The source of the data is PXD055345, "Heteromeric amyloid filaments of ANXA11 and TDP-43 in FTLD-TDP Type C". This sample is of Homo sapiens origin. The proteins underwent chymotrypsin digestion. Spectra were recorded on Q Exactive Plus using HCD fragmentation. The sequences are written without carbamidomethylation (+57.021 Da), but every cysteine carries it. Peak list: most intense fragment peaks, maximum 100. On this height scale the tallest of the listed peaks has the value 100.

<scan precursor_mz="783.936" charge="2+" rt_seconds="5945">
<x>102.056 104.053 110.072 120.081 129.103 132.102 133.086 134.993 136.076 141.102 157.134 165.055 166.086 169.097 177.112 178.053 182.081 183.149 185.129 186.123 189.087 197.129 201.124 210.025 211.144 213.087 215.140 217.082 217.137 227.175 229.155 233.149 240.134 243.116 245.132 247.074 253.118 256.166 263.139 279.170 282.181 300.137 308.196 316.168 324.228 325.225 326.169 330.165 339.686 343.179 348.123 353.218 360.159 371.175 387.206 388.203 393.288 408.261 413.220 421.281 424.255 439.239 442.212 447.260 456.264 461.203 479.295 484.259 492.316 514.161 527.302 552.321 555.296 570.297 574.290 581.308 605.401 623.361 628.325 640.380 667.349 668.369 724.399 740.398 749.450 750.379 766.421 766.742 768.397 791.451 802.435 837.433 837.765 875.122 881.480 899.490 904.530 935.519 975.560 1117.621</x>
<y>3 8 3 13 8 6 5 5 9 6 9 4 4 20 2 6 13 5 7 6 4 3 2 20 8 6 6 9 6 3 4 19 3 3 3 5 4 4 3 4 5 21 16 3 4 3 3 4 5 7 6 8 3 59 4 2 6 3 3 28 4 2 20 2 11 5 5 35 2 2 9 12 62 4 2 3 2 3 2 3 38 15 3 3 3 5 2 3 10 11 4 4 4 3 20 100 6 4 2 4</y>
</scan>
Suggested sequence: AIPAMAIPPLIMDTL
Chance of being right: 99%
Modifications: none; Share of listed intensity explained: 59%; Bond coverage: 9 of 14; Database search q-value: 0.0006; From protein: Sideroflexin-3 (SFXN3, Q9BWM7); Protein positions: 236-250; Cleavage: one end was not made by the enzyme; Order not fixed by the main ion series: A1-I2, P9-D13
Ion assignments:
immonium M: 104.053
y(1): 132.102
a(2): 157.134
b(2): 185.129
y(2)-H2O: 215.140
y(2): 233.149
b(3): 282.181
internal PAM: 300.137
internal IPP: 308.196
internal MAI: 316.168
internal PLI: 324.228
a(4): 325.225
y(3)-H2O: 330.165
internal MDT: 348.123
b(4): 353.218
internal IMD: 360.159
internal PAMA: 371.175
internal AMAI: 387.206
internal IPAM: 413.220
internal IPPL: 421.281
a(5): 456.264
y(4)-H2O: 461.203
b(5): 484.259
a(6): 527.302
internal PPLIM: 552.321
b(6): 555.296
internal PLIMD: 570.297
y(5)-H2O: 574.290
internal PAMAIP: 581.308
internal PPLIMD: 667.349
y(7): 802.435
y(8)-H2O: 881.480
y(8): 899.490